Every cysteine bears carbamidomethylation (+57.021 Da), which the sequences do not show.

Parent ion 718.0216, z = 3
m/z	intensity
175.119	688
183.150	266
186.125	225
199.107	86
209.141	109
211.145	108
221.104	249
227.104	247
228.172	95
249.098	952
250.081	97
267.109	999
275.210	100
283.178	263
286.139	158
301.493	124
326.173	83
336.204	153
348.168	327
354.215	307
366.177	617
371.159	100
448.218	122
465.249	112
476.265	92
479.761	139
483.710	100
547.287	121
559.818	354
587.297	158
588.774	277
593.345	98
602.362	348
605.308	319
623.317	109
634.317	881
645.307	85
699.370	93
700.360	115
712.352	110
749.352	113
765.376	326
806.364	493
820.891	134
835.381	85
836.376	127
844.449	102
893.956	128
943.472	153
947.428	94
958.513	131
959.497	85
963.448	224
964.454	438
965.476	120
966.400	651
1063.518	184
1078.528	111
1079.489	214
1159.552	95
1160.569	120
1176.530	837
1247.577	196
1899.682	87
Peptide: EHVKEPGKAPLCGN(deam)SVGTDR
Conf.: 0.99
Modified residues: deamidation on N14 | Molecular formula: C89H146N28O32S | Monoisotopic mass: 2151.0379 Da | Mass error: +2.4 ppm | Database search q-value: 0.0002 | Protein match: Oligoribonuclease (orn, A0ABY6I8E4) | Residues: 91-110 | Taxon: Streptomyces peucetius | Neutral mass: 2151.043 Da | Order not fixed by the main ion series: E1-H2, K4-E5, P6-K8, G17-D19
Explained peaks:
267.109	b2
249.098	b2-H2O
634.317	y6
1176.530	y11
175.119	y1
966.400	y9
366.177	b3
806.364	y8
348.168	b3-H2O
765.376	y15²⁺
605.308	b5-H2O
354.215	int. PGKA
588.774	y11²⁺
183.150	int. PL-CO
283.178	int. PGK
227.104	int. EP
186.125	int. GK
1079.489	y10
1247.577	y12
943.472	y18²⁺
479.761	b9-H2O²⁺
820.891	y16-H2O²⁺
958.513	b9-H2O
893.956	y17²⁺
448.218	y4
547.287	y5
749.352	y7
712.352	precursor-NH3³⁺
623.317	b5
211.145	int. PL
483.710	y9²⁺
228.172	int. VK
476.265	b4-H2O
199.107	int. EP-CO
959.497	b9-NH3

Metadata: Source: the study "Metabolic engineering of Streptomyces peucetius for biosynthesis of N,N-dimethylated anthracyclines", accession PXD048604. Taxonomy: Streptomyces peucetius subsp. caesius. The digesting enzyme was trypsin. The instrument was Q Exactive HF, and the fragmentation method was HCD.